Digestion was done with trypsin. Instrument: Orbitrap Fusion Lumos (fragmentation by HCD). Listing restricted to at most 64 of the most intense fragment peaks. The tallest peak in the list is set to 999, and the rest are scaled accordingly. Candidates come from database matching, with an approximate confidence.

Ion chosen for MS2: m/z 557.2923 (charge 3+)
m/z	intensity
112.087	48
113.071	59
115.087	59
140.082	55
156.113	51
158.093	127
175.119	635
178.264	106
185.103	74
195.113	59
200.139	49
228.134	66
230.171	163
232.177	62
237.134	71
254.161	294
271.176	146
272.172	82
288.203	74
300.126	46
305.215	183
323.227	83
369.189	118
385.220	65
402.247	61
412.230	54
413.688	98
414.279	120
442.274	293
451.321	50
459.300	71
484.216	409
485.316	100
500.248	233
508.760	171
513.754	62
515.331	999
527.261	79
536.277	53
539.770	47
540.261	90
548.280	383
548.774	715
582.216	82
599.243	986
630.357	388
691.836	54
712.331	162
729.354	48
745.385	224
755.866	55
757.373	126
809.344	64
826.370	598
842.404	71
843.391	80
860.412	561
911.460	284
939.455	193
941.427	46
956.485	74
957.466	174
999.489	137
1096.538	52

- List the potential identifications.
  [+304.2071]-HDPRDDDLNLR, 0.99

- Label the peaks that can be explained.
  112.087 immonium R-NH3, 158.093 y1-NH3, 175.119 y1, 200.139 internal LN-CO, 228.134 internal LN, 254.161 internal PR, 271.176 y2-NH3, 288.203 y2, 305.215 whole tag, 369.189 internal DPR, 385.220 y3-NH3, 402.247 y3, 414.279 a1, 442.274 b1, 484.216 internal DPRD, 500.248 y8-NH3(2+), 508.760 y8(2+), 515.331 y4, 548.280 y9-H2O(2+), 548.774 y9-NH3(2+), 599.243 internal PRDDD, 630.357 y5, 691.836 b9(2+), 712.331 internal PRDDDL, 745.385 y6, 842.404 y7-H2O, 843.391 y7-NH3, 860.412 y7, 999.489 y8-NH3, 1096.538 y9-NH3